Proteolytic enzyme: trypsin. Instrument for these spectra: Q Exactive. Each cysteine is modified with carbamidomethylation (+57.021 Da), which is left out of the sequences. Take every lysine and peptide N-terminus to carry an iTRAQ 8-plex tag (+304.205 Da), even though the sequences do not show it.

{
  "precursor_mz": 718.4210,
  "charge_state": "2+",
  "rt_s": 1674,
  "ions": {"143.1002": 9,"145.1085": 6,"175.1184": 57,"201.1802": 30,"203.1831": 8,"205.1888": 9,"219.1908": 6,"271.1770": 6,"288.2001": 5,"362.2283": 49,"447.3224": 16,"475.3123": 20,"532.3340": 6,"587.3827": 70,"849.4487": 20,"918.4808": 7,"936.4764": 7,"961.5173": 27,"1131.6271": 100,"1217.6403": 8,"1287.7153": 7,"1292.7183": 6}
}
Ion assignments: 175.1184 y1 | 271.1770 y2-17 | 288.2001 y2 | 362.2283 b1 | 447.3224 a2 | 475.3123 b2 | 532.3340 b3 | 587.3827 y5 | 849.4487 b6 | 918.4808 b7-18 | 936.4764 b7 | 961.5173 y9
First choice: GLGTTDSVLIR
Certainty: 99%
Elemental formula: C55[13C]7H110N17[15N]O20; Bonds covered: 7 of 10